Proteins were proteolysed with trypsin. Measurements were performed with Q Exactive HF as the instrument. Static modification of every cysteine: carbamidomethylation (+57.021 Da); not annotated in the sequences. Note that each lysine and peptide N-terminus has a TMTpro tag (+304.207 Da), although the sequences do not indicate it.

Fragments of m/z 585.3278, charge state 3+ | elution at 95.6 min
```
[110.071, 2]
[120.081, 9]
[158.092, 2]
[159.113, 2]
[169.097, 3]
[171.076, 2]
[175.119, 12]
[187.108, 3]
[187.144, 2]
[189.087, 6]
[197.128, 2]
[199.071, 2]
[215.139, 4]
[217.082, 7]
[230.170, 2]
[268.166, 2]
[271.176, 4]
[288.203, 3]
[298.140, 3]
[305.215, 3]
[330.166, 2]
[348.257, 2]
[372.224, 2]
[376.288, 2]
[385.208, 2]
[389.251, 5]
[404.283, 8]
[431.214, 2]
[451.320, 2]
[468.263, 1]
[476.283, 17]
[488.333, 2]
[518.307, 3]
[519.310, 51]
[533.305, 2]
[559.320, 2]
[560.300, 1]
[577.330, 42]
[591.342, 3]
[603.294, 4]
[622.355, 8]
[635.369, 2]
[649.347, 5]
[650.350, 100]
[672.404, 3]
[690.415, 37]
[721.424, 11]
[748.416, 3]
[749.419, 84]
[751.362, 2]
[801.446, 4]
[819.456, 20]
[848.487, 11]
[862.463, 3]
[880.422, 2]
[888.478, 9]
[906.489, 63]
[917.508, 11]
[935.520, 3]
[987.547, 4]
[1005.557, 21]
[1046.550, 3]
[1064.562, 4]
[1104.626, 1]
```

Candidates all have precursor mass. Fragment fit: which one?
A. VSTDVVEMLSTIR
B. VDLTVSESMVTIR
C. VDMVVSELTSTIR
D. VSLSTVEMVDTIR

Final answer: C, VDMVVSELTSTIR. Looking at matched b and y ions, we get 5 for A, 5 for B, 17 for C and 4 for D.

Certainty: 0.99
Peaks accounted for:
* 175.119 = y1
* 288.203 = y2
* 389.251 = y3
* 476.283 = y4
* 577.330 = y5
* 690.415 = y6
* 819.456 = y7
* 906.489 = y8
* 1005.557 = y9
* 1104.626 = y10
* 404.283 = b1
* 519.310 = b2
* 650.350 = b3
* 749.419 = b4
* 848.487 = b5
* 935.520 = b6
* 1064.562 = b7
* 158.092 = y1-17
* 271.176 = y2-17
* 372.224 = y3-17
* 559.320 = y5-18
* 560.300 = y5-17
* 672.404 = y6-18
* 801.446 = y7-18
* 888.478 = y8-18
* 987.547 = y9-18
* 917.508 = b6-18
* 1046.550 = b7-18
* 376.288 = a1
* 622.355 = a3
* 721.424 = a4
* 159.113 = internal VS-28
* 169.097 = internal VS-18
* 171.076 = internal TS-18
* 187.108 = internal VS
* 187.144 = internal LT-28
* 189.087 = internal TS
* 197.128 = internal LT-18
* 199.071 = internal SE-18
* 215.139 = internal LT
* 217.082 = internal SE
* 330.166 = internal SEL
* 431.214 = internal SELT
* 305.215 = cleaved tag